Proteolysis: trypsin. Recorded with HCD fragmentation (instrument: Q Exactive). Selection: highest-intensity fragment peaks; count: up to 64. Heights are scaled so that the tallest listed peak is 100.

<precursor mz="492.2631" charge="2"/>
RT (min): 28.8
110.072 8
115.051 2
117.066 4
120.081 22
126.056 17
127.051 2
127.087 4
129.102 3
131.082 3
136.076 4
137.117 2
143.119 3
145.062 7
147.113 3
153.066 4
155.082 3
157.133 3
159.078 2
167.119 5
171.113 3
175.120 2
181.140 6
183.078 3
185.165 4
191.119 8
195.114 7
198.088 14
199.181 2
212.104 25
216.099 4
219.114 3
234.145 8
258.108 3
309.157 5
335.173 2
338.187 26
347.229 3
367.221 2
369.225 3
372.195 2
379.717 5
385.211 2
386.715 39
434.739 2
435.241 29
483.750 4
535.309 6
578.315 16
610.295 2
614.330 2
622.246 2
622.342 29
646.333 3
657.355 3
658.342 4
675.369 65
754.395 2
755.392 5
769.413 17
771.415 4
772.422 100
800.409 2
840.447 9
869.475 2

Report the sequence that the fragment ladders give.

At charge 2+, a precursor m/z of 492.2631 gives a neutral mass of 982.512 Da.

Take water plus a proton (19.018) as the start and read the y series from the C-terminus:
y1 181.140: +162.122 = R(+6.02)
y2 367.221: +186.081 = W
y4 578.315: +211.094 = perhaps N + P (order unknown)
y5 675.369: +97.054 = P
y6 772.422: +97.053 = P
y7 869.475: +97.053 = P
Gap between the last y ion and the whole peptide (MH+): 114.04 = perhaps N, or G + G

b series (read from the N-terminus; start 1.007, a proton):
b? 115.051: +114.044 = perhaps N, or G + G
b? 212.104: +97.053 = P
b? 309.157: +97.053 = P

Putting the steps together: <gap 114.044>PPP<gap 211.094>WR[Label:13C(6)]. This is not a full sequence.

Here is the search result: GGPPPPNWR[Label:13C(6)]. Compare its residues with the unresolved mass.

114.044 = GG (calculated 114.043)
211.094 = PN (calculated 211.096)
Whole peptide: calculated 982.508 Da, measured 982.512.

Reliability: firm
Peak assignments: b2 115.051, internal-GP-CO 127.087, internal-GP 155.082, internal-PP-CO 167.119, y1 181.140, internal-PP 195.114, b3 212.104, b4 309.157, y5++ 338.187, y2 367.221, y6++ 386.715, y7++ 435.241, prec-NH3++ 483.750, y4 578.315, y5-NH3 658.342, y5 675.369, y6-NH3 755.392, y6 772.422, y7 869.475